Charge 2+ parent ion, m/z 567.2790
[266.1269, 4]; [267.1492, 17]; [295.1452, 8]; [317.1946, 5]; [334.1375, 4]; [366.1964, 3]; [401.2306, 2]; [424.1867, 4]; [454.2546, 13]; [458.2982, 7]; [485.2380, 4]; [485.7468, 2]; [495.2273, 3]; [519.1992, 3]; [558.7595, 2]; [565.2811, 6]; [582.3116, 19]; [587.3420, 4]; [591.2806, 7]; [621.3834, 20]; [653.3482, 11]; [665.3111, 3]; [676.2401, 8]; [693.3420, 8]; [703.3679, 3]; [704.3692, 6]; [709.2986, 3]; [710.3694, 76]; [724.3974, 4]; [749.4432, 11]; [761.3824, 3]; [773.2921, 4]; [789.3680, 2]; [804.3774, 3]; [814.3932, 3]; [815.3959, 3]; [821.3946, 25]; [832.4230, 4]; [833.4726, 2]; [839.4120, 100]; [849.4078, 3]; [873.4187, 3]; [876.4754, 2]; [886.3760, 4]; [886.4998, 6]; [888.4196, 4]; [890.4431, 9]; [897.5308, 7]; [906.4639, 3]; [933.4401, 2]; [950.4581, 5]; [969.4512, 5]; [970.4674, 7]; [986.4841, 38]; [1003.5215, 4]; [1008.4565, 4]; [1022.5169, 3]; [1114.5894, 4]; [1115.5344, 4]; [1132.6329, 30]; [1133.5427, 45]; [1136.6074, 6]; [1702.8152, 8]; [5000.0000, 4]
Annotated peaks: 317.1946 [y3 +AAR]; 454.2546 [y4 +H]; 582.3116 [y5 +Q]; 653.3482 [y6 +A]; 710.3694 [y7 +G]; 839.4120 [y8 +E]; 986.4841 [y9 +F]; 295.1452 [b2 +FF]; 424.1867 [b3 +E]; 565.2811 [y5-NH3]; 693.3420 [y7-NH3]; 821.3946 [y8-H2O]; 969.4512 [y9-NH3]; 267.1492 [a2]; 558.7595 [p-NH3++]; 1133.5427 [p]; 266.1269 [QH internal]; 334.1375 [FEG internal]
Call: FFEGAQHAAR
Confidence in the match: firm, 99%
Molecular formula: C51H72N16O14
Theoretical neutral mass: 1132.5414 Da
Error: +1.8 ppm
Intensity explained: 62%
Bonds covered: 7 of 9
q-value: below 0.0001
Measured neutral mass: 1132.543 Da

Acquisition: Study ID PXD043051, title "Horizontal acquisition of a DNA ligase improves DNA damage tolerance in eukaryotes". In terms of species, the sample is from Adineta vaga. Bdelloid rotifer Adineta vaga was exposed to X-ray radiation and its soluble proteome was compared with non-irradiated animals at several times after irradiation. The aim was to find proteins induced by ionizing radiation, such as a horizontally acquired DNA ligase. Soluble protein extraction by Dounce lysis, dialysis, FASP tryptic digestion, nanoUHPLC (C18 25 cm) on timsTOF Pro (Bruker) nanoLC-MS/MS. Sample details: material: whole animal soluble protein extract. For digestion, trypsin was used. Instrument for these spectra: timsTOF Pro.